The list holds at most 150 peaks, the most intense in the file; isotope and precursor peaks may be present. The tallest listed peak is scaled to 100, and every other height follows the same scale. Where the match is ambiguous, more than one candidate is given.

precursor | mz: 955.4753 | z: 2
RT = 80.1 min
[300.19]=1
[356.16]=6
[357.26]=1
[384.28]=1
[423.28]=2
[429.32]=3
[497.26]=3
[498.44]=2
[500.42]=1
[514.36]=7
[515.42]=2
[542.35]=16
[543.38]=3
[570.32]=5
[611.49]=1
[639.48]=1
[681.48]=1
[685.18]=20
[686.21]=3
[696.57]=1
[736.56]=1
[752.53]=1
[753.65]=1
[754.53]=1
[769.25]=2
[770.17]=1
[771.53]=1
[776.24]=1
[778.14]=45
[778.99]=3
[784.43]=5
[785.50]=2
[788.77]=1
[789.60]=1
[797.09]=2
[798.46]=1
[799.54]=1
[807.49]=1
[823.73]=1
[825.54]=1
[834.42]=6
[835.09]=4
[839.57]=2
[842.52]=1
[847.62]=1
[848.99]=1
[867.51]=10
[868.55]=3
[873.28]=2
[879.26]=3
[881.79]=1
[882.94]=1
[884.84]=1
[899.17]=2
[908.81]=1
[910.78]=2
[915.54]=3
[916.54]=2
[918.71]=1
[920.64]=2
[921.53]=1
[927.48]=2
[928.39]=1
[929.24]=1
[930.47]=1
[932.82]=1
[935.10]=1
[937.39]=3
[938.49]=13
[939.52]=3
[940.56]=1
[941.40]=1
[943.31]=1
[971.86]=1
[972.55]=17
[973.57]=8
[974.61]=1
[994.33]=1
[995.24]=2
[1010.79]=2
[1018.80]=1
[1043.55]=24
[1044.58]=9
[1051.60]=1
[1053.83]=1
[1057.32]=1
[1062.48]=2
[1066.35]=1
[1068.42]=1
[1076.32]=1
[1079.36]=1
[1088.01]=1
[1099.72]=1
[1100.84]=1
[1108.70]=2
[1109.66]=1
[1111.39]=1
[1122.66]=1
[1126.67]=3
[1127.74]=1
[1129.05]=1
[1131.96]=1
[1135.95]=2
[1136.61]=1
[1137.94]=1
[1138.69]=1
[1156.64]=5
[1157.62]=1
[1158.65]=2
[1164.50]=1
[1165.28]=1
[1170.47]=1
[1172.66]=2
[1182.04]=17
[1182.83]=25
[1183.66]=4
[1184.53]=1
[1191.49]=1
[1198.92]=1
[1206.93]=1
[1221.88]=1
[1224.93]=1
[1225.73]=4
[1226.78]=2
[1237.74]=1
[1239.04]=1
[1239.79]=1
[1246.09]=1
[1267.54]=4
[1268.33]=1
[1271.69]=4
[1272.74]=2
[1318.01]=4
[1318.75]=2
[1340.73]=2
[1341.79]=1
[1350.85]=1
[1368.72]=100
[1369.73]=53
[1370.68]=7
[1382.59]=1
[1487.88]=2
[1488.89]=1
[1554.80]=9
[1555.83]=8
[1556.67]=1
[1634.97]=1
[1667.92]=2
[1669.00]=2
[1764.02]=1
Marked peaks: 570.32: y4, 784.43: y6, 915.54: y7, 972.55: y8, 1043.55: y9, 1156.64: y10, 1271.69: y11, 1368.72: y12, 1554.80: y13, 778.14: y13^2+, 1667.92: y14, 834.42: y14^2+, 356.16: b3, 542.35: b4, 867.51: b7, 938.49: b8, 1126.67: b10, 1225.73: b11, 1487.88: b13, 514.36: a4, 685.18: y12^2+ or y5, 357.26: b3 13C, 543.38: b4 13C, 785.50: y6 13C, 868.55: b7 13C, 916.54: y7 13C, 939.52: b8 13C, 973.57: y8 13C, 1044.58: y9 13C, 1127.74: b10 13C, 1157.62: y10 13C, 1226.78: b11 13C, 1272.74: y11 13C, 1369.73: y12 13C, 1488.89: b13 13C, 1555.83: y13 13C, 1669.00: y14 13C
Assignment: IEIWPDIAGMVDFFEK
Posterior probability: 0.99
Mods: none
Molecular formula: C91H132N18O25S
Theoretical neutral mass: 1908.9332 Da
Error: +1.5 ppm
Matched intensity: 66%
Cleavages seen: 12 of 15
Organism: Butyrivibrio fibrisolvens
Precursor neutral mass: 1908.936 Da
Residues whose order the peaks leave open: I1-E2, F14-K16

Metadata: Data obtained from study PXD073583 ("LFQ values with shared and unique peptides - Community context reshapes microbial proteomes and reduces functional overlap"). The sample: medium: YCFA medium. The protein sample was treated with trypsin for digestion. Peptides were fragmented with CID. Fragment masses are of low resolution, good to about 0.5 m/z.